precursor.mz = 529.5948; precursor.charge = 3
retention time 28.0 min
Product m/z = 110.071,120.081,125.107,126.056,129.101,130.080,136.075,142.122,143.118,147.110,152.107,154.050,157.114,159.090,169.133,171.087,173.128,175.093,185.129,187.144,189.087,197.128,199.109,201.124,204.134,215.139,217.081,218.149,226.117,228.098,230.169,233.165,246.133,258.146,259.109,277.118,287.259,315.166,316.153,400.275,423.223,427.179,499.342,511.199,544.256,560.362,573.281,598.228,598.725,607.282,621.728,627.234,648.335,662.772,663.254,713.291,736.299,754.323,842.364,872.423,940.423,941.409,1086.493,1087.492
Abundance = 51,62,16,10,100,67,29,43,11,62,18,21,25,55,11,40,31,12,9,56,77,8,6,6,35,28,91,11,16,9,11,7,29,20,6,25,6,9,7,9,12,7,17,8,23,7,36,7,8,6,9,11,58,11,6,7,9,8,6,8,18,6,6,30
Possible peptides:
1) SEVAIFTEHPEEAK (90%)
Monoisotopic mass: 1585.7624 Da
Matched intensity: 35%
Cleavages seen: 6 of 13
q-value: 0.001
Protein: Restriction endonuclease type I HsdR N-terminal domain-containing protein (PFDSM3638_03420, A0A5C0XNE5)
Protein's organism: Pyrococcus furiosus
Assigned peaks:
110.071 → imm H
120.081 → imm F
129.101 → y(1)-H2O
189.087 → a(2)
201.124 → y(2)-NH3
217.081 → b(2)
218.149 → y(2)
316.153 → b(3)
427.179 → int. PEEA
544.256 → y(9) 2+
573.281 → y(5)
940.423 → y(8)
1087.492 → y(9)

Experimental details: Material from Pyrococcus furiosus was analysed. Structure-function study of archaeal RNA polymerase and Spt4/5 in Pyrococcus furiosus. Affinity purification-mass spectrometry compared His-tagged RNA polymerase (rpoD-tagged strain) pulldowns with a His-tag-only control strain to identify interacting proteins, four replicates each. Sample conditions: material: His-tag affinity eluate from cell lysate; genotype: His-tagged rpoD (RNA polymerase subunit D); treatment: pulldown bait: His-tagged RNA polymerase; time: 12 hours growth; medium: half-strength SME with yeast extract, peptone, pyruvate; setting: 95 °C, anaerobic. Proteolysis was carried out with trypsin. Analysis was carried out on Q Exactive HF.